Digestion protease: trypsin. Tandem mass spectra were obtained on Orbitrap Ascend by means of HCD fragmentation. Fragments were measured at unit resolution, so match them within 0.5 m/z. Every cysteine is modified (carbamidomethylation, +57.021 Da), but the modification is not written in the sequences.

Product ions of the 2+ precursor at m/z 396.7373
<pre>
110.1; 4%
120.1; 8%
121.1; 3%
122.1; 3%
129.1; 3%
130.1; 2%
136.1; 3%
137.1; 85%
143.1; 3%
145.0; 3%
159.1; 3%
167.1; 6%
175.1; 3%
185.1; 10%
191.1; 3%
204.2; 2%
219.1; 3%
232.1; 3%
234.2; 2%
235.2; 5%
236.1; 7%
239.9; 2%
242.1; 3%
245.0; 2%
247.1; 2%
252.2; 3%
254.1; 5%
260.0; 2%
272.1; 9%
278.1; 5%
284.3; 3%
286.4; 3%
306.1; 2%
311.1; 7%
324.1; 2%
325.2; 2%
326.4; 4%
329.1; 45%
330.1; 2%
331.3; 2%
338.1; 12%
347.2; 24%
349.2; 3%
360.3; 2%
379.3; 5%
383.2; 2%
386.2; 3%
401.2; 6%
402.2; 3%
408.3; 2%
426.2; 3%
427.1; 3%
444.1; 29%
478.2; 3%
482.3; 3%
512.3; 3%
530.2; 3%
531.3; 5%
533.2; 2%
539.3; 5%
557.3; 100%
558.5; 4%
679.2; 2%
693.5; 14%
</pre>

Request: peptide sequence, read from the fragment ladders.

The precursor m/z of 396.7373 at charge 2+ translates to a neutral mass of 791.460 Da.

Reading the y ions from the C-terminus, with water plus a proton (19.018) as the start:
y? 185.1: +166.1 = residues left unassigned
y? 272.1: +87.0 = S
y? 329.1: +57.0 = G
y? 444.1: +115.0 = D
y? 557.3: +113.2 = L/I
y? 693.5: +136.2 = residues left unassigned
Last y ion to MH+: 99.0 = V

From a start of one proton (1.007), the b ions read from the N-terminal end:
b? 236.1: +235.1 = residues left unassigned
b? 349.2: +113.1 = L/I

The steps fix V{136.2}LDGS{166.1}, where a mass stands for residues that they leave open. Any L could be I.

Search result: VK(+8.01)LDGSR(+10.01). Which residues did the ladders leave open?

136.2: K(+8.01), 136.109 by calculation
166.1: R(+10.01), 166.109 by calculation
Calculated mass 791.462 Da; observed 791.460 Da.

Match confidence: 99%
Identified fragments:
mz,ion
557.3,y5
329.1,y3
444.1,y4
347.2,y6++
693.5,y6
338.1,y6-H2O++
185.1,y1
272.1,y2
236.1,b2
311.1,y3-H2O
167.1,y1-H2O
539.3,y5-H2O
254.1,y2-H2O
558.5,y5 isotope
427.1,y4-NH3
349.2,b3
219.1,b2-NH3